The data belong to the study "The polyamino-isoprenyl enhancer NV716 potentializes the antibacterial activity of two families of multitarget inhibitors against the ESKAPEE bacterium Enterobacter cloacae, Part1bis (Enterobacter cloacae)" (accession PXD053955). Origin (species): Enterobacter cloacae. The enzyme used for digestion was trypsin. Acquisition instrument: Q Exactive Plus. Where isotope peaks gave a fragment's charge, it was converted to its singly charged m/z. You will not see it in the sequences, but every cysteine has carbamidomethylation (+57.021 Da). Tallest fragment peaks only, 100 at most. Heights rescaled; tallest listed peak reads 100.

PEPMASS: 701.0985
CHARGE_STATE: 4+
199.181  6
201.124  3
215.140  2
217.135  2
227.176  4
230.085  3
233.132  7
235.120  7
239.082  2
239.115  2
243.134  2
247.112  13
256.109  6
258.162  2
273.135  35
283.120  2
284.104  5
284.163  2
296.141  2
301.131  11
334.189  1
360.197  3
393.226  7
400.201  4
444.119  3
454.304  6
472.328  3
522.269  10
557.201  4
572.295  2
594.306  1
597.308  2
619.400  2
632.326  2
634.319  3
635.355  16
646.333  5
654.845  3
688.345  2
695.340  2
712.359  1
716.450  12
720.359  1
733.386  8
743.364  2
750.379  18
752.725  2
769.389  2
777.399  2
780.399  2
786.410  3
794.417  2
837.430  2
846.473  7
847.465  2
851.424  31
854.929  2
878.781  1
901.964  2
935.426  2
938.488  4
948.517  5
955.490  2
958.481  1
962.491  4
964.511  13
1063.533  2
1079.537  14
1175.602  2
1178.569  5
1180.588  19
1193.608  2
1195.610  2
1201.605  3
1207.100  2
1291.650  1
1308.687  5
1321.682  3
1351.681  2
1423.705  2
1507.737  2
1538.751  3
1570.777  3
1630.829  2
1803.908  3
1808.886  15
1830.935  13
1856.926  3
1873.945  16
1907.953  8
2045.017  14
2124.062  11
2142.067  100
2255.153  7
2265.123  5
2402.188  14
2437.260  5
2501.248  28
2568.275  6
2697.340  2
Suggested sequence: NWVM[Oxidation]IPHVTHFDKTDITDLEAFR
Probability correct: 99%
Formula: C127H189N33O37S
Theoretical neutral mass: 2800.3643 Da
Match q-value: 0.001
Observed mass: 2800.365 Da
Residues whose order the peaks leave open: N1-W2, T9-H10, A21-R23
What each peak is: 201.124 -> int(VT), 215.140 -> int(IT), 235.120 -> int(PH), 239.115 -> int(TH), 243.134 -> int(LE), 247.112 -> int(VM[Oxidation]), 273.135 -> a2, 283.120 -> b2-H2O, 284.104 -> b2-NH3, 301.131 -> b2, 334.189 -> int(PHV), 360.197 -> int(VM[Oxidation]I), 393.226 -> y3, 400.201 -> b3, 522.269 -> y4, 572.295 -> int(PHVTH), 635.355 -> y5, 646.333 -> y11-NH3^2, 654.845 -> y11^2, 712.359 -> y12^2, 750.379 -> y6, 851.424 -> y7, 964.511 -> y8, 1079.537 -> y9, 1180.588 -> y10, 1201.605 -> y20^2, 1291.650 -> y11-NH3, 1308.687 -> y11, 1423.705 -> y12, 1570.777 -> y13, 1808.886 -> y15, 1907.953 -> y16, 2045.017 -> y17, 2124.062 -> y18-H2O, 2142.067 -> y18, 2255.153 -> y19, 2402.188 -> y20, 2437.260 -> y21-CH4SO, 2501.248 -> y21